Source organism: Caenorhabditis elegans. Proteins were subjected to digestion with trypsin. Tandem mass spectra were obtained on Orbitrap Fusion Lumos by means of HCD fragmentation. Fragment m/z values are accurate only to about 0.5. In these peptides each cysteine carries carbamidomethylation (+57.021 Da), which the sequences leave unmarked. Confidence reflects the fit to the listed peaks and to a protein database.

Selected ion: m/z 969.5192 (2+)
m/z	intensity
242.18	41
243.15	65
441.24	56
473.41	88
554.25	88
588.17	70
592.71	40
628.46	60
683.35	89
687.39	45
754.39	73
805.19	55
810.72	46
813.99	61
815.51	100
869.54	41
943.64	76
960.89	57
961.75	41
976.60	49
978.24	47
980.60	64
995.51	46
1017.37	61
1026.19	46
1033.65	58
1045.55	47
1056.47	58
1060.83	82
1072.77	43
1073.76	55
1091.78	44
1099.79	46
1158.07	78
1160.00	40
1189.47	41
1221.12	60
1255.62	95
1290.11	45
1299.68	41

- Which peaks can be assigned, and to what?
  y5+	473.41
y6+	588.17
y7+	687.39
y8+	815.51
y9+	943.64
y10+	1056.47
y12+	1255.62
y12++	628.46
y15++	813.99
b4+	441.24
b5+	554.25
b6+	683.35
b7+	754.39
b9+	995.51
p-H2O++	960.89

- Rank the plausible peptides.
  1) (-17.03)-QLSELEAQIQKVDAGAVR (almost certain)

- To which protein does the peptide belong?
  Cytochrome b-c1 complex subunit 1, mitochondrial (ucr-1, P98080), residues 416 to 433.

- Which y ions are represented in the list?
  y5, y6, y7, y8, y9, y10, y12 and y15.